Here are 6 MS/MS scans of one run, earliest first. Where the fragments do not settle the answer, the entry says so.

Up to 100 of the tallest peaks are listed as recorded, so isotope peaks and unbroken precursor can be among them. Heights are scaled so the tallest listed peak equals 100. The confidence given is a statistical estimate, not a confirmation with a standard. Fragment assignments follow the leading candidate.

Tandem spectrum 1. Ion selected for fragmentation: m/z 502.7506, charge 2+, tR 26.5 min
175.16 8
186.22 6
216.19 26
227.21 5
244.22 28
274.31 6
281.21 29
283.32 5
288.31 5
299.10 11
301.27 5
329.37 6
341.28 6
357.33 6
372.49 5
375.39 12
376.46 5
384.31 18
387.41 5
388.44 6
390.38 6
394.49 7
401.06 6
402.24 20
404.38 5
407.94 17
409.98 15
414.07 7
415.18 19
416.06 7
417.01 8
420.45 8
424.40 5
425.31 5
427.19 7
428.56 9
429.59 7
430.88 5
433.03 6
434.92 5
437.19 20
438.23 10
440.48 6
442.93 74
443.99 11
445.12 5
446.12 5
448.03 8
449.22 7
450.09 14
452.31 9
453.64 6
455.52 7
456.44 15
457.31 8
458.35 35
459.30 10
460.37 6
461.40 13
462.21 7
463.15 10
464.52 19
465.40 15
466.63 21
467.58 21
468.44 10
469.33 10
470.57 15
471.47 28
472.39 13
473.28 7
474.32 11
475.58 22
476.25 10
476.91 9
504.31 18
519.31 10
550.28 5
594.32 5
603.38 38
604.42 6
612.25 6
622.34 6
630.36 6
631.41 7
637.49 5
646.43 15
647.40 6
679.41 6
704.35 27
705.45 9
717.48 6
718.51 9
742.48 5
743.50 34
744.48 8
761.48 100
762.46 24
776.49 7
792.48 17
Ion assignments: 175.16 = y1+ +R; 274.31 = y2+ +V; 375.39 = y3+ +T; 603.38 = y5+ +VE; 704.35 = y6+ +T; 761.48 = y7+ +G; 417.01 = y8++ +A; 244.22 = b2+ +[Carbamidomethyl]-DA; 402.24 = b4+ +GT; 630.36 = b6+ +VE; 612.25 = b6-H2O+; 216.19 = a2+; 604.42 = y5+ isotope; 705.45 = y6+ isotope; 762.46 = y7+ isotope
Peptide: [Carbamidomethyl]-DAGTVETVR (35%) or D[Carbamidomethyl]AGTVETVR (30%)
The fragments leave the site open.
Precursor neutral mass: 1003.487 Da

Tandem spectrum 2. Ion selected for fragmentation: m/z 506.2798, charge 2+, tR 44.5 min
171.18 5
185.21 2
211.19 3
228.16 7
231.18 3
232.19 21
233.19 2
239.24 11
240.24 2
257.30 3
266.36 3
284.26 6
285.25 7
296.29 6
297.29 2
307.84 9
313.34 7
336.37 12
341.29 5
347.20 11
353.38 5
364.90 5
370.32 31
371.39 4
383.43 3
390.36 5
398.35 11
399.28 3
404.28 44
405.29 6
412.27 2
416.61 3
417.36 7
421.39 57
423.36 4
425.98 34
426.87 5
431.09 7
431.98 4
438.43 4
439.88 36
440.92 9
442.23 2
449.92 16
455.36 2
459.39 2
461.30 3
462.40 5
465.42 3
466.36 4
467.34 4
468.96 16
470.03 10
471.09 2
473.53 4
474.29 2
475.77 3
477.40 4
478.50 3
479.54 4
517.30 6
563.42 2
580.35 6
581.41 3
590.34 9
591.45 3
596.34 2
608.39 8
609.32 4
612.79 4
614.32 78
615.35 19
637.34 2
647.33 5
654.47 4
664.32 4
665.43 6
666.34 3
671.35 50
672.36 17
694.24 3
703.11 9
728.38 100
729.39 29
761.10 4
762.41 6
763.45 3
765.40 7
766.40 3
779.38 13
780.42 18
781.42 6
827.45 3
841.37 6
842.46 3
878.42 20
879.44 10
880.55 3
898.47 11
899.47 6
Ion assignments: 232.19 = y2+ +GR; 347.20 = y3+ +N[Deamidated]; 404.28 = y4+ +G; 517.30 = y5+ +L; 614.32 = y6+ +P; 307.84 = y6++; 671.35 = y7+ +G; 336.37 = y7++; 728.38 = y8+ +G; 841.37 = y9+ +L; 421.39 = y9++; 898.47 = y10+ +G; 449.92 = y10++; 171.18 = b2+ +LG; 284.26 = b3+ +L; 341.29 = b4+ +G; 398.35 = b5+ +G; 608.39 = b7+ +PL; 665.43 = b8+ +G; 780.42 = b9+ +N[Deamidated]; 590.34 = b7-H2O+; 762.41 = b9-H2O+; 313.34 = a4+; 399.28 = b5+ isotope; 405.29 = y4+ isotope; 591.45 = b7-H2O+ isotope; 609.32 = b7+ isotope; 615.35 = y6+ isotope; 672.36 = y7+ isotope; 729.39 = y8+ isotope; 781.42 = b9+ isotope; 842.46 = y9+ isotope; 899.47 = y10+ isotope
Peptide: LGLGGPLGN[Deamidated]GR (99%)
Calculated mass: 1010.5509 Da; Explained intensity: 59%; From protein: Conserved protein with NAD(P)-binding Rossmann-fold domain (yfcH, Q88PV5); Precursor neutral mass: 1010.545 Da

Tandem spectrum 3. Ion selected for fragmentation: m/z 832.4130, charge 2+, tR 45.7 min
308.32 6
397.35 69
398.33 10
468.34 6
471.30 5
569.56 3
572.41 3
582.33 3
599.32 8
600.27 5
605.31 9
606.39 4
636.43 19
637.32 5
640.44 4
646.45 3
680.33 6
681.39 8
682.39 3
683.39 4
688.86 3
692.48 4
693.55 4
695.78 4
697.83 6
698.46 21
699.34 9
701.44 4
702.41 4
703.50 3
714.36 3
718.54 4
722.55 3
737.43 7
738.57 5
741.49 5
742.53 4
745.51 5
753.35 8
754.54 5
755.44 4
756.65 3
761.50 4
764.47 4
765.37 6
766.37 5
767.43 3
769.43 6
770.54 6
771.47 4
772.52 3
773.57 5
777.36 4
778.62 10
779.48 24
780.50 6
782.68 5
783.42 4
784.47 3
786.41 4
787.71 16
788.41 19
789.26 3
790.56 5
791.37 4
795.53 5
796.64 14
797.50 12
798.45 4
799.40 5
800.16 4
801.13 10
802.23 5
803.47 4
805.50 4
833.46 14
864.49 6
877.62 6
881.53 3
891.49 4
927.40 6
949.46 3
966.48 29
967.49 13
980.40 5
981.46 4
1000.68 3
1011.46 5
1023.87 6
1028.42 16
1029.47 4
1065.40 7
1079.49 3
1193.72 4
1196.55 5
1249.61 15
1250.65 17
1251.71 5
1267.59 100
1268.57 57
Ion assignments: 397.35 = y4+; 468.34 = y5+ +A; 636.43 = y7+ +PA; 737.43 = y8+ +T; 966.48 = y10+ +DN; 1193.72 = y12+ +QV; 471.30 = b5+; 599.32 = b6+ +Q; 698.46 = b7+ +V; 927.40 = b9+ +DN; 1028.42 = b10+ +T; 1196.55 = b12+ +PA; 1267.59 = b13+ +A; 949.46 = y10-NH3+; 582.33 = b6-NH3+; 680.33 = b7-H2O+; 681.39 = b7-NH3+; 1011.46 = b10-NH3+; 1249.61 = b13-H2O+; 1250.65 = b13-NH3+; 398.33 = y4+ isotope; 637.32 = y7+ isotope; 682.39 = b7-NH3+ isotope; 699.34 = b7+ isotope; 967.49 = y10+ isotope; 1029.47 = b10+ isotope; 1251.71 = b13-NH3+ isotope; 1268.57 = b13+ isotope
Peptide: AGDQVQVDNTPAAPPIA (90%)
Calculated mass: 1662.8213 Da; Explained intensity: 53%; From protein: Multidrug efflux RND membrane fusion protein (PP_3455, Q88HA5); Precursor neutral mass: 1662.811 Da

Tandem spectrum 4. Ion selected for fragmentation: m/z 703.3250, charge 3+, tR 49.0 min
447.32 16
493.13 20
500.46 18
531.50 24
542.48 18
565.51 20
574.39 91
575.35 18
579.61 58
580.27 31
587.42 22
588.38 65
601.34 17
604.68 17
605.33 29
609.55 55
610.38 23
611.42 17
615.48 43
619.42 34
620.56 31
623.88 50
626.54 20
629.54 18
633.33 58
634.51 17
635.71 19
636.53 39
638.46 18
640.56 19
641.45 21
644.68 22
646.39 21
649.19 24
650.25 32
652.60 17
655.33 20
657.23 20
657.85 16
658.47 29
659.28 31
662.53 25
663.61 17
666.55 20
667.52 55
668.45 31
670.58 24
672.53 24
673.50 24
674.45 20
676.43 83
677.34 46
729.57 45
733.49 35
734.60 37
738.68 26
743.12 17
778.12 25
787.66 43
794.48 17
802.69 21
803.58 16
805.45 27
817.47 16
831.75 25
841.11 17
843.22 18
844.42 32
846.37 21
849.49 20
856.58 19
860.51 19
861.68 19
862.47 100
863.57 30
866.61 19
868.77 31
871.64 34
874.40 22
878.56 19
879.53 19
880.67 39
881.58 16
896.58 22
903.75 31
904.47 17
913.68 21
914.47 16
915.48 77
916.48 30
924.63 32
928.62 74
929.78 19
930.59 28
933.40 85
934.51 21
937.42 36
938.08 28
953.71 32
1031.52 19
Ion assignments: 447.32 = y5+; 633.33 = y6+ +W; 805.45 = y8+ +TA; 862.47 = y9+ +G; 933.40 = y10+ +A; 787.66 = y15++; 880.67 = y16++ +W; 937.42 = y17++ +N; 588.38 = b9++; 623.88 = b10++ +A; 924.63 = b16++; 634.51 = y6+ isotope; 863.57 = y9+ isotope; 934.51 = y10+ isotope
Peptide: AYNWAHM[Oxidation]D[Carbamidomethyl]IAGTAWVSGGK (50%) or AYNWAH[Carbamidomethyl]M[Oxidation]DIAGTAWVSGGK (30%) or [Carbamidomethyl]-AYNWAHM[Oxidation]DIAGTAWVSGGK (5%)
The fragments leave the site open.
From protein: Probable cytosol aminopeptidase (pepA, Q88P73); Precursor neutral mass: 2106.953 Da

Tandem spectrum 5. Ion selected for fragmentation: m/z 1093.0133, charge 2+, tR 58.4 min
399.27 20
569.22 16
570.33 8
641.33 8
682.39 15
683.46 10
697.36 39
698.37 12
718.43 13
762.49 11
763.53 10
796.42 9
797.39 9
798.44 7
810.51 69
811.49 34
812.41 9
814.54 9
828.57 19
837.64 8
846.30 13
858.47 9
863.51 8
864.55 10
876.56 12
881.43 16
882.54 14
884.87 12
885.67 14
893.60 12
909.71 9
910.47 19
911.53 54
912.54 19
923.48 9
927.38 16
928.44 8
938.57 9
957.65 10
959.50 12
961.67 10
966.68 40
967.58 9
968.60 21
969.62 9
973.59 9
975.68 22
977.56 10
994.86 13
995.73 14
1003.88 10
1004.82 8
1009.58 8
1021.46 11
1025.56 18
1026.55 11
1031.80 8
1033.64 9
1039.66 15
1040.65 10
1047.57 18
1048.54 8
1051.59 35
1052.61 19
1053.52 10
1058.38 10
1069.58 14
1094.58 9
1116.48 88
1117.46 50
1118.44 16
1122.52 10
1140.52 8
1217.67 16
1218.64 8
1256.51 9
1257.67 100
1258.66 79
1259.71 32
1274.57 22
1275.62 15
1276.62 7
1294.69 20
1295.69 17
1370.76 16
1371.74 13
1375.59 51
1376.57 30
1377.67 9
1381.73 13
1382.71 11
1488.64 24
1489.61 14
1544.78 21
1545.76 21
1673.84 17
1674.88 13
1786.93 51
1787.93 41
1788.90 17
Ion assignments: 399.27 = y3+ +YGC[Carbamidomethyl]; 641.33 = y5+ +EI; 1116.48 = y9+; 1217.67 = y10+ +T; 1274.57 = y11+ +G; 1375.59 = y12+ +T; 1488.64 = y13+ +I; 697.36 = b6+; 810.51 = b7+ +I; 911.53 = b8+ +T; 968.60 = b9+ +G; 1069.58 = b10+ +T; 1294.69 = b12+ +PQ; 1381.73 = b13+ +S; 1544.78 = b14+ +Y; 1673.84 = b15+ +E; 1786.93 = b16+ +I; 1256.51 = y11-H2O+; 893.60 = b8-H2O+; 1051.59 = b10-H2O+; 698.37 = b6+ isotope; 811.49 = b7+ isotope; 912.54 = b8+ isotope; 969.62 = b9+ isotope; 1117.46 = y9+ isotope; 1218.64 = y10+ isotope; 1275.62 = y11+ isotope; 1295.69 = b12+ isotope; 1376.57 = y12+ isotope; 1382.71 = b13+ isotope; 1489.61 = y13+ isotope; 1545.76 = b14+ isotope; 1674.88 = b15+ isotope; 1787.93 = b16+ isotope
Peptide: KPADWVITGTPQSYEIYGC[Carbamidomethyl] (99%)
Calculated mass: 2184.0198 Da; Explained intensity: 48%; From protein: Glutamate / aspartate ABC transporter-periplasmic binding protein (gltI, Q88NY2); Precursor neutral mass: 2184.012 Da

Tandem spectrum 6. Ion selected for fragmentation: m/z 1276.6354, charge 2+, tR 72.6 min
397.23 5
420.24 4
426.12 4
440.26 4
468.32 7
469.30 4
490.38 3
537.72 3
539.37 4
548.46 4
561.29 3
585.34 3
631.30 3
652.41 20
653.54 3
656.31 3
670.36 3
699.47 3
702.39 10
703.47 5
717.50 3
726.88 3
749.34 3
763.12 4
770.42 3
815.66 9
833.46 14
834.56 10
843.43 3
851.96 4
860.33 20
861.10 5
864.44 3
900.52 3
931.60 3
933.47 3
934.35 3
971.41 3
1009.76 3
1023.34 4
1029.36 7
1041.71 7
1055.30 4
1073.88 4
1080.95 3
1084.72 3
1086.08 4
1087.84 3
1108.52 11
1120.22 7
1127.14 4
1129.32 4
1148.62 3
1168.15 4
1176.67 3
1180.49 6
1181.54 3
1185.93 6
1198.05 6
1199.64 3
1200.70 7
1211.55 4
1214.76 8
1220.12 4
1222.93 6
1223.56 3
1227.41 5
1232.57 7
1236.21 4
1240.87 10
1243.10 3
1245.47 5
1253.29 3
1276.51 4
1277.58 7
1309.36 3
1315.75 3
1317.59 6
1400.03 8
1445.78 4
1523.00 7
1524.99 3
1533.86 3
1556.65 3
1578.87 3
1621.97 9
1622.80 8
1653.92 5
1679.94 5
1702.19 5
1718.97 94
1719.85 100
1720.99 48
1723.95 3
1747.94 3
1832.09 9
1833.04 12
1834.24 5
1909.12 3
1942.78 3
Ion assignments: 843.43 = y7+; 1199.64 = y11+; 1524.99 = y14+ +PID; 1621.97 = y15+ +P; 1718.97 = y16+ +P; 860.33 = y16++; 1832.09 = y17+ +L; 833.46 = b8+; 1523.00 = b15+; 702.39 = b7-H2O+; 815.66 = b8-H2O+; 703.47 = b7-H2O+ isotope; 834.56 = b8+ isotope; 1622.80 = y15+ isotope; 1719.85 = y16+ isotope; 1833.04 = y17+ isotope
Peptide: DAIAYSVLPPPIDGLGESTGFEFR at M+1 (85%)
Calculated mass: 2550.2642 Da; Explained intensity: 43%; From protein: Efflux pump membrane transporter (mexB, Q88HA4); Precursor neutral mass: 2551.256 Da (M+1 peak)

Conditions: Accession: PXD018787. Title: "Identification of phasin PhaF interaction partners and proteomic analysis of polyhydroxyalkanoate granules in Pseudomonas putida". The sample material stems from Pseudomonas putida KT2440. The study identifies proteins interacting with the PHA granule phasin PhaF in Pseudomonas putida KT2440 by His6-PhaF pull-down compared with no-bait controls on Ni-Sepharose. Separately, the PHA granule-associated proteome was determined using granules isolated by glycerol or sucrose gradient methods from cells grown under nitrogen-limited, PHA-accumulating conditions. Experimental condition: strain: KT2440; material: PHA granules; medium: M63 nitrogen-limited minimal medium with 15 mM sodium octanoate; time: 24 hours; extract: sucrose gradient granule isolation. Peptides were produced with trypsin as the protease. Which instrument and fragmentation? LTQ Orbitrap Velos and CID. Fragments were measured at unit resolution, so match them within 0.5 m/z.